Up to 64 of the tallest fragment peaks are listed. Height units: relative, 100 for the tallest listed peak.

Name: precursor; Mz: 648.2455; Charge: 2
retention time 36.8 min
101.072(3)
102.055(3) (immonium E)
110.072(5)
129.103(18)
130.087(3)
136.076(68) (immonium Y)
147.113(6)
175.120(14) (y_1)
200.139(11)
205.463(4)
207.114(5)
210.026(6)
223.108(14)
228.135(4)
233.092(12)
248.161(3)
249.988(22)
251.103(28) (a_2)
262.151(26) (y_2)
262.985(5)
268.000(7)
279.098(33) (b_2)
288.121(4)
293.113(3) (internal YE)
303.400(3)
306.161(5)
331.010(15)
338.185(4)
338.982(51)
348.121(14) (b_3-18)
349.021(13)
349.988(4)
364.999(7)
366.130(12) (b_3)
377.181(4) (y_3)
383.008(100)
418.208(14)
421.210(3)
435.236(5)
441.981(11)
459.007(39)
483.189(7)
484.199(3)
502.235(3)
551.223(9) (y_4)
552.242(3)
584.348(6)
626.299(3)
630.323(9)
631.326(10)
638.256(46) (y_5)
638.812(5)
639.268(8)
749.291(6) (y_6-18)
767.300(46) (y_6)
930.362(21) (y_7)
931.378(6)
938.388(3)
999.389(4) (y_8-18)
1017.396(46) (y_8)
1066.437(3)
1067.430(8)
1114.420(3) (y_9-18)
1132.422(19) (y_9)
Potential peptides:
1) YDSYESC[+71.0371]DSR, 90%
PTMs: propionamide on C7
Formula: C52H74N14O23S
Calculated monoisotopic mass: 1294.4772 Da
Precursor error: -0.6 ppm
Intensity explained: 45%
Bond coverage: 9 of 9
Residues the ladder does not order: none

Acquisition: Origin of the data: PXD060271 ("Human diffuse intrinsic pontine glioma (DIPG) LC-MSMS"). Sample source (organism): Homo sapiens. Protein cleavage by trypsin. Peptides were fragmented with HCD and the spectra were recorded on Q Exactive HF.